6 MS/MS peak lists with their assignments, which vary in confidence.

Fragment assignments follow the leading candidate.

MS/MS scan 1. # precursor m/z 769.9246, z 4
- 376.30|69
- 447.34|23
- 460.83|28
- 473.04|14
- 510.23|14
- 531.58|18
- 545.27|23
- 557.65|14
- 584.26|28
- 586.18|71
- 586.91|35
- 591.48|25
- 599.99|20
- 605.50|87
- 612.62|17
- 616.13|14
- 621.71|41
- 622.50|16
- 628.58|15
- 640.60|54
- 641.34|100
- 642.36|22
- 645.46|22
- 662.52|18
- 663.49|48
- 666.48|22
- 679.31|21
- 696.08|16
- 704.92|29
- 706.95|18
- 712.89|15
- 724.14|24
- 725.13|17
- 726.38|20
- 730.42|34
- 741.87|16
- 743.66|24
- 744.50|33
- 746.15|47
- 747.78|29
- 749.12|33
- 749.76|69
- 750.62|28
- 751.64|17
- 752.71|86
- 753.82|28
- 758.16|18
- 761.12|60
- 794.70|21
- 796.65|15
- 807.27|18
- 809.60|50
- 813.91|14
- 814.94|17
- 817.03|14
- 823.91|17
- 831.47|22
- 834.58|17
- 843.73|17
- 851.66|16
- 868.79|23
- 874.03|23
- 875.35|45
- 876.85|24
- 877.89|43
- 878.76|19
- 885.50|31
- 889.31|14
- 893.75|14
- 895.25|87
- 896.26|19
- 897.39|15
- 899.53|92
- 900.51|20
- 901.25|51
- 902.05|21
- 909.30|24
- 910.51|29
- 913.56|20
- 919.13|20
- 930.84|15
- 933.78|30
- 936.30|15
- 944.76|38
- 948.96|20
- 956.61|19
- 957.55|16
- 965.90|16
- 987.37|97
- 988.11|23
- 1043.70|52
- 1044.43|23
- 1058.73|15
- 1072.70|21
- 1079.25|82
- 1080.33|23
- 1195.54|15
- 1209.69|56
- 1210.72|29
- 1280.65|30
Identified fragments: 376.30 (y(1)+) | 447.34 (y(2)+) | 645.46 (y(4)-H2O+) | 663.49 (y(4)+) | 730.42 (y(11)++) | 809.60 (b(12)++) | 831.47 (b(5)+) | 930.84 (b(14)++) | 944.76 (b(6)+) | 987.37 (b(15)++) | 1043.70 (b(16)++) | 1072.70 (b(7)+) | 1079.25 (b(17)++)
Likeliest peptide: [TMT6plex]-LLC[Carbamidomethyl]SQLQVADFLQNILAQEDTAK[TMT6plex] (prob. 0.90)
Formula: C130[13C]8H228N32[15N]2O42S
Monoisotopic mass: 3075.6680 Da
Mass error: +0.4 ppm
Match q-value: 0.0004
Species: Homo sapiens
Order taken from the database: L1-Q5, V8-L12, Q13-N14, Q18-E19, D20-T21

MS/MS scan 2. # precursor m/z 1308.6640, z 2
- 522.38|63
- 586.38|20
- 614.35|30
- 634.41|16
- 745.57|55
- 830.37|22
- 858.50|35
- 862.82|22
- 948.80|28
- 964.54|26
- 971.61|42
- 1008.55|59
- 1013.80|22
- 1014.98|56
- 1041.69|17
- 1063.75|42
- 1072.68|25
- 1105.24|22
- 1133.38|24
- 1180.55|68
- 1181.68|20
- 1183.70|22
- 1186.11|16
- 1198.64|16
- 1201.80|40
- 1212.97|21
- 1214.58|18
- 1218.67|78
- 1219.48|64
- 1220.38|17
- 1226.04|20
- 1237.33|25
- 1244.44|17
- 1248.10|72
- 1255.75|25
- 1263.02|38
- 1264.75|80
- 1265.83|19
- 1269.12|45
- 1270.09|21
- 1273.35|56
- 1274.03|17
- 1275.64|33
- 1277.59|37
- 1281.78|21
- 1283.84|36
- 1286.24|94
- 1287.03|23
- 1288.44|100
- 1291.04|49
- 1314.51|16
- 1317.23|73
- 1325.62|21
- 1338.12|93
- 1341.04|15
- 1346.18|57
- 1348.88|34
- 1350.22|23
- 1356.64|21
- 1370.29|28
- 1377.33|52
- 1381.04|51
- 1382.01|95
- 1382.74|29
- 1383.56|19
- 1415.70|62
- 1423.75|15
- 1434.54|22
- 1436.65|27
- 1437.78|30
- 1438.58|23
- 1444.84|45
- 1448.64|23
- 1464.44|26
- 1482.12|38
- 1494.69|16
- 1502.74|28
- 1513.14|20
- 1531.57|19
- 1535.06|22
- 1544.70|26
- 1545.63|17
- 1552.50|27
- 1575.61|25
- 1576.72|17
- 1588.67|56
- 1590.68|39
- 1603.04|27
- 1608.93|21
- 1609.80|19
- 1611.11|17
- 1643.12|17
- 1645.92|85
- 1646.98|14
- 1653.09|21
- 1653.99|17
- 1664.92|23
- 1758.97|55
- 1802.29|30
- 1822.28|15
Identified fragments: 522.38 (y(4)+) | 586.38 (a(4)+) | 614.35 (b(4)+) | 745.57 (b(5)+) | 858.50 (b(6)+) | 971.61 (b(7)+) | 1008.55 (y(9)+) | 1072.68 (b(8)+) | 1183.70 (b(9)-H2O+) | 1201.80 (b(9)+) | 1348.88 (b(10)+) | 1415.70 (y(12)+) | 1544.70 (y(13)+) | 1545.63 (y(13)+ iso1) | 1608.93 (b(12)+) | 1609.80 (b(12)+ iso1) | 1645.92 (y(14)+) | 1646.98 (y(14)+ iso1) | 1758.97 (y(15)+)
Likeliest peptide: [TMT6plex]-STPVMIITEFMENGSLDSFLR (prob. 0.90)
Formula: C113[13C]4H187N26[15N]O36S2
Monoisotopic mass: 2615.3178 Da
Mass error: -1.7 ppm
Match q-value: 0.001
Species: Homo sapiens
Order taken from the database: S1-V4, M11-E12, N13-D17, S18-R21

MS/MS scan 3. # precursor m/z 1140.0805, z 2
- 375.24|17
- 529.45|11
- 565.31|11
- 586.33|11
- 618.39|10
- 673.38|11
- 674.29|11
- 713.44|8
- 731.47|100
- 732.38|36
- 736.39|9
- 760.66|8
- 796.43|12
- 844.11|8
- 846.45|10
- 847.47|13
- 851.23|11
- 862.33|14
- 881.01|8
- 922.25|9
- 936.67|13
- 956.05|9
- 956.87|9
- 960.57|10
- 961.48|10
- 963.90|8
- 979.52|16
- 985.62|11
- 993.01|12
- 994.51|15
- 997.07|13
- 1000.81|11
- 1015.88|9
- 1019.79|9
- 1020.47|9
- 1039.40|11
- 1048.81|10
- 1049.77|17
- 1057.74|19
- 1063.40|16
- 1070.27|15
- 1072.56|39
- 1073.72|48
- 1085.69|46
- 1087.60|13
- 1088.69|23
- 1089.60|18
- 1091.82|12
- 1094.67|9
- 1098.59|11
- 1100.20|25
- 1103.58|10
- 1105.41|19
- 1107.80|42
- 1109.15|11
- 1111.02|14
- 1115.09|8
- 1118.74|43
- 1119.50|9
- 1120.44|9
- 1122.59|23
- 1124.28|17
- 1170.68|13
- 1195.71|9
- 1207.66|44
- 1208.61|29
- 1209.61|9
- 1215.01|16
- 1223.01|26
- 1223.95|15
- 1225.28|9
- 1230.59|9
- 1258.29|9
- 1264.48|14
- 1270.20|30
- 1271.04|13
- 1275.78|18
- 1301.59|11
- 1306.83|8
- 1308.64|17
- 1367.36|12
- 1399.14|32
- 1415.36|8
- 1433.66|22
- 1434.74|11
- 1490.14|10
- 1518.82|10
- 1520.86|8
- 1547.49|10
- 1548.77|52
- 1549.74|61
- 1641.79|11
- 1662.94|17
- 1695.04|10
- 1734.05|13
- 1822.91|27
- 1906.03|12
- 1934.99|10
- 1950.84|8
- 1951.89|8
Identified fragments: 375.24 (y(3)+) | 529.45 (b(3)+) | 586.33 (b(4)+) | 618.39 (y(6)+) | 673.38 (b(5)+) | 713.44 (y(7)-H2O+) | 731.47 (y(7)+) | 732.38 (y(7)+ iso1) | 760.66 (y(15)++ or b(6)+) | 846.45 (y(8)+) | 847.47 (y(17)++) | 1072.56 (y(10)+) | 1207.66 (b(11)+) | 1208.61 (b(11)+ iso1) | 1433.66 (b(13)+) | 1434.74 (b(13)+ iso1) | 1548.77 (b(14)+) | 1549.74 (b(14)+ iso1) | 1950.84 (y(20)+) | 1951.89 (y(20)+ iso1)
Likeliest peptide: [TMT6plex]-VEAGSSTSGSDIIDLAGDTVR (prob. 0.99)
Formula: C91[13C]4H160N25[15N]O38
Monoisotopic mass: 2278.1491 Da
Mass error: -1.2 ppm
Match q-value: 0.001
Species: Homo sapiens
Order taken from the database: E2-A3, S6-D11, A16-D18, T19-R21

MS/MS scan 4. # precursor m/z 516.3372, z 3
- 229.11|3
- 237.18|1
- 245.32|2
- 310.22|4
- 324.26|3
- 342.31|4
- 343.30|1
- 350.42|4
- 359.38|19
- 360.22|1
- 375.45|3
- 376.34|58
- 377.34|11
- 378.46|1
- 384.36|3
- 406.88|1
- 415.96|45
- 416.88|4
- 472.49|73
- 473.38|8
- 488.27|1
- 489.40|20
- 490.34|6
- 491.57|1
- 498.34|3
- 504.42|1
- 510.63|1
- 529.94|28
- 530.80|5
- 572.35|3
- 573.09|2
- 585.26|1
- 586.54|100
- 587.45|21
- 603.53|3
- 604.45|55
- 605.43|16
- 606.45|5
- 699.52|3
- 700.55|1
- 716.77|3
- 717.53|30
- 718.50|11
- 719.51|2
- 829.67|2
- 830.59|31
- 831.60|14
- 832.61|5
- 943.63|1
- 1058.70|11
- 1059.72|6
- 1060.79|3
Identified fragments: 359.38 (b(5)++ or y(4)++) | 376.34 (y(1)+) | 377.34 (y(1)+ iso1) | 415.96 (y(5)++ or b(6)++) | 472.49 (y(6)++ or b(7)++) | 489.40 (y(2)+) | 586.54 (b(9)++) | 604.45 (y(3)+ or b(4)+) | 717.53 (y(4)+ or b(5)+) | 830.59 (y(5)+ or b(6)+) | 1058.70 (b(8)+) | 1059.72 (b(8)+ iso1)
Likeliest peptide: [TMT6plex]-LFGGLILDIK[TMT6plex] (prob. 0.70); else [TMT6plex]-IFGGLILDIK[TMT6plex] (prob. 0.25)

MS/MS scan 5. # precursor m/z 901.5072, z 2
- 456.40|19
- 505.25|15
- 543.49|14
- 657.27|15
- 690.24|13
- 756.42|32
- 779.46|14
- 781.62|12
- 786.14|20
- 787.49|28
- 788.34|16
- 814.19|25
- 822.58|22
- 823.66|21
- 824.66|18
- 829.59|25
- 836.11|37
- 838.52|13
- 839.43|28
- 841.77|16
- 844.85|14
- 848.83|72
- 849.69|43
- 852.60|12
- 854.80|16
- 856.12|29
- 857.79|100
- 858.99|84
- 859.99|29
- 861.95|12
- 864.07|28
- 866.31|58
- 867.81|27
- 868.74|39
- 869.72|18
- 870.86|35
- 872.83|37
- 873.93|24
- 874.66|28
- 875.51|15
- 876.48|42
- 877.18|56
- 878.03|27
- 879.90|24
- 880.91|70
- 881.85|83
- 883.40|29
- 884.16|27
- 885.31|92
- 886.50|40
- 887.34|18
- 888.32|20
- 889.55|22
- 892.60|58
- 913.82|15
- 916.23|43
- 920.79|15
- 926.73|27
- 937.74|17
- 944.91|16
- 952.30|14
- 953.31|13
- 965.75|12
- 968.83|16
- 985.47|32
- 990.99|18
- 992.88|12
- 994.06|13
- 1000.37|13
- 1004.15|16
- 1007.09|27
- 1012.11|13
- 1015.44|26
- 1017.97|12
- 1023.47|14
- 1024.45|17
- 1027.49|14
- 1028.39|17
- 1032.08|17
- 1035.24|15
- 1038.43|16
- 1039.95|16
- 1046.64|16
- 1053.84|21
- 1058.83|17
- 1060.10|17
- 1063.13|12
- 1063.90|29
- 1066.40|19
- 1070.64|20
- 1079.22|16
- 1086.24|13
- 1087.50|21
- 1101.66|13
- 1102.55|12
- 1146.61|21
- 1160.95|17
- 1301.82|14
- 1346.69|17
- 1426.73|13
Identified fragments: 456.40 (b(2)+) | 505.25 (y(2)+) | 543.49 (b(3)+) | 756.42 (y(4)+) | 787.49 (b(5)+) | 788.34 (b(5)+ iso1) | 892.60 (parent-H2O++) | 916.23 (y(5)+) | 1015.44 (y(6)+) | 1046.64 (b(7)+) | 1146.61 (y(7)+) | 1346.69 (y(9)+) | 1426.73 (b(10)+)
Likeliest peptide: [TMT6plex]-LLSLMVC[Carbamidomethyl]NHEK[TMT6plex] (prob. 0.90)
Formula: C73[13C]8H138N18[15N]2O21S2
Monoisotopic mass: 1800.9996 Da
Mass error: +0.1 ppm
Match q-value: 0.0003
Species: Homo sapiens
Order taken from the database: L1-L2, N8-H9

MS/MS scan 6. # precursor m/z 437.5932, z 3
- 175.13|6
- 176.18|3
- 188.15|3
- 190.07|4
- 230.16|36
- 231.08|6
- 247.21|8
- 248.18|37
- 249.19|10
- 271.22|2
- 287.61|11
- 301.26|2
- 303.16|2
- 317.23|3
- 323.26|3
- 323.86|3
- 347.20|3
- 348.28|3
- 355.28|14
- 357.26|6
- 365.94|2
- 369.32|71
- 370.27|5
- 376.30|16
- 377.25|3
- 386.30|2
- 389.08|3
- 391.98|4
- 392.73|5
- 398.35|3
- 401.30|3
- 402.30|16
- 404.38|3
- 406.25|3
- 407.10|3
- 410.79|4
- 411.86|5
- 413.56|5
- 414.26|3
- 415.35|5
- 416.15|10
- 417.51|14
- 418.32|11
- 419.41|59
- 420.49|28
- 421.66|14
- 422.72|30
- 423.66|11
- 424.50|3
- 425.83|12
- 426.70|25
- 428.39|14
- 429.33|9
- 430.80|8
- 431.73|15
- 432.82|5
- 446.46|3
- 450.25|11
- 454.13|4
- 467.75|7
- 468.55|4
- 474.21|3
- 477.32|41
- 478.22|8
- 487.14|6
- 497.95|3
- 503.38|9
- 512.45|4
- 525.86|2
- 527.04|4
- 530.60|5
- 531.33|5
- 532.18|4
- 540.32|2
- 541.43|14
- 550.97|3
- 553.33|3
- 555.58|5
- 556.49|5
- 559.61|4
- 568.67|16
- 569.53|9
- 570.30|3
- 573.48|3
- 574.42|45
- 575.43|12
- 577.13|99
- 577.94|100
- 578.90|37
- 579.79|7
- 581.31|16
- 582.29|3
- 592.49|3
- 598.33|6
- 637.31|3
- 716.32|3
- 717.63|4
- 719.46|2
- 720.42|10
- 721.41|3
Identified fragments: 369.32 (b(4)++) | 376.30 (y(1)+) | 377.25 (y(1)+ iso1) | 450.25 (b(2)+) | 477.32 (y(2)+) | 478.22 (y(2)+ iso1) | 574.42 (y(3)+) | 575.43 (y(3)+ iso1) | 581.31 (b(3)+) | 582.29 (b(3)+ iso1)
Likeliest peptide: [TMT6plex]-GYMRPTK[TMT6plex] (prob. 0.95)
Formula: C53[13C]8H101N13[15N]2O14S
Monoisotopic mass: 1309.7582 Da
Mass error: -0.3 ppm
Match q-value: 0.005
Order taken from the database: G1-Y2

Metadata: The sample analysed here came from Homo sapiens. enzyme=trypsin. The peptide ions were fragmented by CID; the mass spectrometer was Orbitrap Fusion. Expect fragment mass errors of up to 0.5 m/z.